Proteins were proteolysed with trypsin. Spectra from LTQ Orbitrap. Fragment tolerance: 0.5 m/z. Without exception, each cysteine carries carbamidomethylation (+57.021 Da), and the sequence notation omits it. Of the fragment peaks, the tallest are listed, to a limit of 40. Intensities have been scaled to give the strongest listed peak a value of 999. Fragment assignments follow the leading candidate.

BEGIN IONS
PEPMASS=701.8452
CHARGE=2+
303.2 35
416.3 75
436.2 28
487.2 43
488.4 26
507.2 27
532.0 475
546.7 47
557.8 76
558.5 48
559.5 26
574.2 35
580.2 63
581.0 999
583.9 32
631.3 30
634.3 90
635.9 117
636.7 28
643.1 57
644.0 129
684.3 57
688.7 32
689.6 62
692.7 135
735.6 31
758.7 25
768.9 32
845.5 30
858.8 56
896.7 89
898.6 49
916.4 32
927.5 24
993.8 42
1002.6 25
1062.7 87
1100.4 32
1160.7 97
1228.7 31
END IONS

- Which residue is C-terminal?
  The residue is arginine (R).

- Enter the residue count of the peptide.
  It contains 14 residues.

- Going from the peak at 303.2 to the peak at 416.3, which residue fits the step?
  Observed 113.1, residue mass 113.1, matched to leucine or isoleucine (L/I).

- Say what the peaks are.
  y2 +QR	303.2
y3 +L	416.3
y4 +A	487.2
y5 +A	558.5
y9	896.7
y11 +PS(ph)	1160.7
y11^2+	581.0
b5	507.2
b9	845.5
b10 +A	916.4
b12 +AL	1100.4
b13 +Q	1228.7
y11-98	1062.7
y11-98^2+	532.0
y12-18^2+	635.9
b8-98	634.3
b10-18	898.6
b12-98	1002.6
precursor-18^2+	692.7

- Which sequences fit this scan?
  * GGQPS(ph)PGALAALQR (confidence 99%)

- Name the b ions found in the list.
  b5, b9, b10, b12 and b13.

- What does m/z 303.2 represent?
  The peak at m/z 303.2 belongs to y2, i.e. the last 2 residues (QR), charge 1+.